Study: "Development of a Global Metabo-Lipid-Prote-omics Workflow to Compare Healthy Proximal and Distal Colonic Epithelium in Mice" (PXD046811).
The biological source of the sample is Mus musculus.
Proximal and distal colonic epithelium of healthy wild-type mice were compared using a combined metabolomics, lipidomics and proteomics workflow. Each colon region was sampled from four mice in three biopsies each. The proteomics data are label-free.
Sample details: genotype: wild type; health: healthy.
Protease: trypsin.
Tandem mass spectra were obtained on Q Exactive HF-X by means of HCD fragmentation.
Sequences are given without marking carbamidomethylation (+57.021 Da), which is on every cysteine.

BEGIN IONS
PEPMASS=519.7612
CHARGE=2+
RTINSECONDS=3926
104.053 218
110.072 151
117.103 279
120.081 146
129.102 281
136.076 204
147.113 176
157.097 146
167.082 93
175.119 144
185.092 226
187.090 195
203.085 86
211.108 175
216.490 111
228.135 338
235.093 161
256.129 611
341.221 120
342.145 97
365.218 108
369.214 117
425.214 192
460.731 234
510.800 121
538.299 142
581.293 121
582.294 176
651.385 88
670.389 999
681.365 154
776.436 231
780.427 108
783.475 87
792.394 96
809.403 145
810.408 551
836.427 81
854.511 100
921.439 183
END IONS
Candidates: {"MMTNLVMAK": "fairly confident, 90%"}
PTMs: none
Chemical formula: C43H79N11O12S3
Matched intensity: 13%
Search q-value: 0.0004
Source protein: Spastin (Spast, Q9QYY8)
Location: 179-187
Organism: Mus musculus
Precursor neutral mass: 1037.508 Da
Fragment annotation:
mz,ion
147.11,y1
776.44,y7
129.10,y1-H2O
235.09,a2
104.05,imm. M
Likely co-fragmented peptide: SPALPTPLSR, charge 2, m/z 519.80; its peaks: y1 175.12, b2 185.09, b3 256.13, b4 369.21, y6 670.39, y7 783.48, y8 854.51